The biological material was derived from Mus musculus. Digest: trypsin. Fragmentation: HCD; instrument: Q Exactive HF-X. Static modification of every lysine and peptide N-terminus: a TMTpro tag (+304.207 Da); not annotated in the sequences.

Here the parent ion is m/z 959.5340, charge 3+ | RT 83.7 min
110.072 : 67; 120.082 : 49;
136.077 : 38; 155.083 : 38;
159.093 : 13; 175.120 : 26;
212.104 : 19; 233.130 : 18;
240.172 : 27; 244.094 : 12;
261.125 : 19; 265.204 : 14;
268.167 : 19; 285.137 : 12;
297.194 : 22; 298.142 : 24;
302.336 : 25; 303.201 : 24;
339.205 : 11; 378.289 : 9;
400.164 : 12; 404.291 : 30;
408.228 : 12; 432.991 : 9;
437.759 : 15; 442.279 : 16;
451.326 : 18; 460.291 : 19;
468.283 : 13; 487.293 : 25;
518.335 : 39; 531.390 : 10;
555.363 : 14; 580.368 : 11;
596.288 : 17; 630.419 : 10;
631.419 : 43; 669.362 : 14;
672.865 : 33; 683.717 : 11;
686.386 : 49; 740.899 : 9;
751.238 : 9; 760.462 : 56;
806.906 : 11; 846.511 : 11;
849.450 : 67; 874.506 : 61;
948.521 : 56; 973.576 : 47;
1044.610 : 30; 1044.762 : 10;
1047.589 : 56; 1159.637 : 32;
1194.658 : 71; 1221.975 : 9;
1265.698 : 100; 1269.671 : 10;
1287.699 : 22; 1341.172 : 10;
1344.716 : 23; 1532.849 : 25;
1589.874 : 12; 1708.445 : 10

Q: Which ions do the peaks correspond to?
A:
175.120	y1
460.291	y4
686.386	y6
849.450	y7
948.521	y8
1047.589	y9
1194.658	y10
1265.698	y11
1532.849	y14
1589.874	y15
404.291	b1
518.335	b2
631.419	b3
760.462	b4
874.506	b5
973.576	b6
1044.610	b7
1159.637	b8
1287.699	b9
1344.716	b10
442.279	y4-H2O
669.362	y6-NH3
1269.671	b9-H2O
846.511	a5
155.083	int. GP
212.104	int. GPG
233.130	int. YP-CO
244.094	int. EN
261.125	int. YP
268.167	int. PGI
298.142	int. PEA
339.205	int. PGIA
120.082	Imm-F
136.077	Imm-Y

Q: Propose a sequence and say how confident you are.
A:
#1 VNIENVADQGPGIAFVVYPEALTR, probability 99%